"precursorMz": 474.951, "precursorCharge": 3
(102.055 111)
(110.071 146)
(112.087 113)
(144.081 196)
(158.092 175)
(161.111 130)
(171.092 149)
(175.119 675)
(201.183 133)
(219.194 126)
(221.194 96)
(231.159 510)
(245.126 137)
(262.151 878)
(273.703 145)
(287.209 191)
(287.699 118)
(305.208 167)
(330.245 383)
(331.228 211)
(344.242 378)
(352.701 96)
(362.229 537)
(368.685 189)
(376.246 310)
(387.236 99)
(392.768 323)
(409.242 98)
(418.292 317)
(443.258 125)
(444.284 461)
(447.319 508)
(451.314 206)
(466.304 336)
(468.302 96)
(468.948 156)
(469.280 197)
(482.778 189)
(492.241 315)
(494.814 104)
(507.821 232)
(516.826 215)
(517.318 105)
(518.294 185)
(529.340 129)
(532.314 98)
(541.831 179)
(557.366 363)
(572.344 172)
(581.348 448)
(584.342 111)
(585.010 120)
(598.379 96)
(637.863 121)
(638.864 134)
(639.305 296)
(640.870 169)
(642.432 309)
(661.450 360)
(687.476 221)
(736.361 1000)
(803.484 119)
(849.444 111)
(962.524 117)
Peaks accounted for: y1 (175.119), y2 (262.151), y4 (492.241), y5 (639.305), y6 (736.361), y6^2 (368.685), y7 (849.444), y8 (962.524), b1^2 (231.159), b2^2 (287.699), b3 (687.476), b3^2 (344.242), b4^2 (392.768), b5^2 (466.304), b6^2 (516.826), b7^2 (581.348), y1-NH3 (158.092), y2-NH3 (245.126), b2-NH3 (557.366), b6-H2O^2 (507.821), b7-H2O^2 (572.344), prec-H2O^3 (468.948), prec-NH3^3 (469.280), imm. E (102.055), imm. R-NH3 (112.087)
Shortlist:
#1 (+304.21)-RIIPFTESR (0.99)
Chemical formula: C57[13C]7H107N18[15N]O17
Monoisotopic mass: 1421.8298 Da
Bonds covered: 8 of 8
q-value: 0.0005
Taxon: Phaeodactylum tricornutum
Neutral mass: 1421.831 Da

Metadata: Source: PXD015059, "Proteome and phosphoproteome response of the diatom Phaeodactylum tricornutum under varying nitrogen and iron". The sample is from Phaeodactylum tricornutum. Conditions of this sample: material: cells. Proteolysis was carried out with trypsin. Source instrument: LTQ Orbitrap Velos.